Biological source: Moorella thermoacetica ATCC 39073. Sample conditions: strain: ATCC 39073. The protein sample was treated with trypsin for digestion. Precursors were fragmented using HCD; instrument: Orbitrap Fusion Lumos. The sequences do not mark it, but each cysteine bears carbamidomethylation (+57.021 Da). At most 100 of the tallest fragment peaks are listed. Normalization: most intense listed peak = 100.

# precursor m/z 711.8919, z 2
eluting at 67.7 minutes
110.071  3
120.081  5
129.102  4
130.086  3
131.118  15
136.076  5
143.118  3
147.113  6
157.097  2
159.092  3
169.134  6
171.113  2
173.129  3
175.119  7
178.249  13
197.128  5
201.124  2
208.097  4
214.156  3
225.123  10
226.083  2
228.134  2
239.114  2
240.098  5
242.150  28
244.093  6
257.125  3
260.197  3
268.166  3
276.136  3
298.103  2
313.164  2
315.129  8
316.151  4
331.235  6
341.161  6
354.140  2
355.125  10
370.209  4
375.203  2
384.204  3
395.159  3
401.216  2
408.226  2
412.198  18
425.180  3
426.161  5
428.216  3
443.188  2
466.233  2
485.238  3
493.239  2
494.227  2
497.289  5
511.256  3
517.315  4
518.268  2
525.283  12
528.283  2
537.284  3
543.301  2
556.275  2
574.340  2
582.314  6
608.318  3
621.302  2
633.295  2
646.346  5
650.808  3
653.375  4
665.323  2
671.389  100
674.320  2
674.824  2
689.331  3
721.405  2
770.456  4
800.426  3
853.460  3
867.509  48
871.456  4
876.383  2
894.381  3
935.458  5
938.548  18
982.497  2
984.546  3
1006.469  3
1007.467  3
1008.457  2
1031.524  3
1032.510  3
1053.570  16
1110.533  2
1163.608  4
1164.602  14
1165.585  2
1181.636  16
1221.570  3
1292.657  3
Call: LQQDAPVPGWALK (firm, 99%)
Calculated monoisotopic mass: 1421.7667 Da; Error: +1.8 ppm; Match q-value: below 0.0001; Measured neutral mass: 1421.769 Da; Residues the ladder does not order: L1-Q2
Peak assignments:
671.389,y6
867.509,y8
242.150,b2
938.548,y9
412.198,PGWA internal
1053.570,y10
1181.636,y11
1164.602,y11-NH3
525.283,PGWAL internal
225.123,b2-NH3
315.129,QDA internal
147.113,y1
341.161,PGW internal
331.235,y3
244.093,QD internal
169.134,PV-CO internal
582.314,y11-H2O^2
646.346,y12-H2O^2
197.128,PV internal
770.456,y7
129.102,y1-H2O
370.209,b3
517.315,y4
1292.657,y12-NH3
159.092,Imm-W
485.238,b4
257.125,QQ internal
608.318,PVPGWA internal
260.197,y2
268.166,APV internal
537.284,PVPGW internal
214.156,a2
130.086,y1-NH3
556.275,b5
574.340,y5
443.188,QQDA internal
528.283,a5